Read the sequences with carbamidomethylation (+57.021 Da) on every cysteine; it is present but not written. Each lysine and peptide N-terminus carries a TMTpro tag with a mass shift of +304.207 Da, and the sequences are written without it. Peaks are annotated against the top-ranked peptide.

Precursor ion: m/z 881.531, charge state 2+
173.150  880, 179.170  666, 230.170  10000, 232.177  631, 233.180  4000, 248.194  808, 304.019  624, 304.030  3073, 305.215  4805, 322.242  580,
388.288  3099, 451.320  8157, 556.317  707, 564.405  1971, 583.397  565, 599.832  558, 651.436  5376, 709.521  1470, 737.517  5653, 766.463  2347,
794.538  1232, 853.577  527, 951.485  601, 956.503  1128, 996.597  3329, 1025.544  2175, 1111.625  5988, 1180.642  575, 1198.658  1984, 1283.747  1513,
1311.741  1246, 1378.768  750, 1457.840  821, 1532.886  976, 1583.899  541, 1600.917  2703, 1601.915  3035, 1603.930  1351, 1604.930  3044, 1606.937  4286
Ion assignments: y1 +K (451.320), y2 +I (564.405), y3 +S (651.436), y4 +D (766.463), y7 +GSD (1025.544), b1 +K (737.517), b2 +G (794.538), b4 +SD (996.597), b5 +D (1111.625), b5++ (556.317), b6 +S (1198.658), b6++ (599.832), b7 +I (1311.741), b6-H2O (1180.642), a1 (709.521), a3 (853.577), a7 (1283.747), cleaved tag (305.215)
Rank 1: KGSDDSIK (prob. 0.99)
Chemical formula: C58[13C]21H135N13[15N]6O24; Monoisotopic mass: 1761.0454 Da; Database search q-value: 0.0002; Protein: Liver carboxylesterase 1F (Ces1f, Q64573); Protein's organism: Rattus norvegicus

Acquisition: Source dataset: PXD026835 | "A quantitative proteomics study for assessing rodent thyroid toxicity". The material is from Rattus norvegicus. Tissue lysed in RIPA buffer with inhibitors; SP3 digestion with trypsin; TMTpro 16-plex labelling; two fractions; nano-LC (UltiMate 3000, NanoMate ESI) on Q Exactive HF, top-15 data-dependent acquisition. Sample conditions: strain: Wistar (RjHan:WI), male; material: liver; fraction: 1. Cleaved with trypsin. The instrument in this experiment was Q Exactive HF; ions were fragmented by HCD.